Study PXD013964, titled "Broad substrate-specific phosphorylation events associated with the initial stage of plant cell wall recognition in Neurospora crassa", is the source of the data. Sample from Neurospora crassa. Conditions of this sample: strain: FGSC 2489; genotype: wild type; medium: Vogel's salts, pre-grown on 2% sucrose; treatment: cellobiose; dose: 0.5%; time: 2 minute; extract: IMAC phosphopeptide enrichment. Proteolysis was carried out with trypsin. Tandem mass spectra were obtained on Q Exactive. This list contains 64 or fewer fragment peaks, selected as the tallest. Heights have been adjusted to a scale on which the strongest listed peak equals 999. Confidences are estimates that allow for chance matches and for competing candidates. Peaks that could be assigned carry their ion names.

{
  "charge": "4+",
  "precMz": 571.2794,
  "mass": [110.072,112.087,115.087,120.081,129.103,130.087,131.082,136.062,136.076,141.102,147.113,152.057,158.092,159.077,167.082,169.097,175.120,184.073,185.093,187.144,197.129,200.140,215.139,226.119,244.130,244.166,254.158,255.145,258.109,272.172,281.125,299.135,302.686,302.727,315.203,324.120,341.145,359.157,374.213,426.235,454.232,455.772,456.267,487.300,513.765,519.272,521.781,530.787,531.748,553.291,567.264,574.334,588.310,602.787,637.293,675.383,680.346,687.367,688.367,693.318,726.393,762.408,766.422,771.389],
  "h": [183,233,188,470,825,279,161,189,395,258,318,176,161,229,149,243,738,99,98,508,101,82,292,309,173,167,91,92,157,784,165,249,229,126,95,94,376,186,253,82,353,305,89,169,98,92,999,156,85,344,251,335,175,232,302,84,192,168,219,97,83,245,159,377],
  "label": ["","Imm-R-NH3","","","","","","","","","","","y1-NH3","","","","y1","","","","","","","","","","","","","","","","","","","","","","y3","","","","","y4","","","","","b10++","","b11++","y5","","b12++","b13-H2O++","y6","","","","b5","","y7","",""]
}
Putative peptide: RRS[Phospho]NVPAGSGAASASASTSLAQR
Conf.: moderate
Other possibilities: RRSNVPAGS[Phospho]GAASASASTSLAQR (very weak)
Localization is not certain.